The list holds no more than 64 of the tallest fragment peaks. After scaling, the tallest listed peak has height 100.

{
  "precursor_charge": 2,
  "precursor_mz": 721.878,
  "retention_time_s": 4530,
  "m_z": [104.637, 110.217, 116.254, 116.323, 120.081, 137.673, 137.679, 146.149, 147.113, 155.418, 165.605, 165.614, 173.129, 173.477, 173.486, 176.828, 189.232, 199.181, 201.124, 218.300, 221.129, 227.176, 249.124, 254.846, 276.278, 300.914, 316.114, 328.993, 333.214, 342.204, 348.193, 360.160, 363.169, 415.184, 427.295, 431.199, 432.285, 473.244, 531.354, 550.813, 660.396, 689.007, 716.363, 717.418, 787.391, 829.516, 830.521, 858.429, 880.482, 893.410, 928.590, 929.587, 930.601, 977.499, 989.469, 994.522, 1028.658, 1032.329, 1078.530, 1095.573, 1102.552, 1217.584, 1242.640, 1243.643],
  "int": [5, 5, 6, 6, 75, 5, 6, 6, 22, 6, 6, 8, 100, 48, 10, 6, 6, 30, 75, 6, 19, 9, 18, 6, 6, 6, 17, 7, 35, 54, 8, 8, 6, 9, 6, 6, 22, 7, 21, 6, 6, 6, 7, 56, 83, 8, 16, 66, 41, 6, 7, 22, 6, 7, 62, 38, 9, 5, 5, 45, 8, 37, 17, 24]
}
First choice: SLFTNYGEVVSVK (confidence 0.99)
Modifications: none | Formula: C66H103N15O21 | Theoretical neutral mass: 1441.7453 Da | Intensity explained: 49% | Cleavages seen: 10 of 12 | Species: Nitratidesulfovibrio vulgaris | Order taken from the database: S1-L2, S11-V12
Fragment matches: imm(F) at 120.081, y(1) at 147.113, a(2) at 173.129, b(2) at 201.124, internal-FT-CO at 221.129, internal-FT at 249.124, y(3) at 333.214, b(3) at 348.193, internal-FTN at 363.169, y(4) at 432.285, y(5) at 531.354, y(6) at 660.396, y(7) at 717.418, y(8) at 880.482, y(9)-NH3 at 977.499, y(9) at 994.522, y(10) at 1095.573, y(11) at 1242.640, y(11) M+1 at 1243.643
Another precursor seems to contribute: IIDIMAPIGC[Carbamidomethyl]GQR (2+, m/z 722.38): b(2) at 227.176, b(3) at 342.204, y(7) at 787.391, y(8) at 858.429, y(9) at 989.469, y(10) at 1102.552, y(11) at 1217.584

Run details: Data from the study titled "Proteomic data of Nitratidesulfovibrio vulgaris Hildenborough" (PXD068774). The sample comes from Nitratidesulfovibrio vulgaris str. Hildenborough. Sample conditions: strain: Hildenborough DSM 644; material: whole cell pellet; treatment: no sulfamethoxazole; dose: 0 µM; medium: hydrogen, acetate, sulfate; time: day 31, late stationary phase; extract: tryptic digest of crude extract. Enzyme: trypsin. The measurements used Orbitrap Fusion as the mass spectrometer and HCD for fragmentation.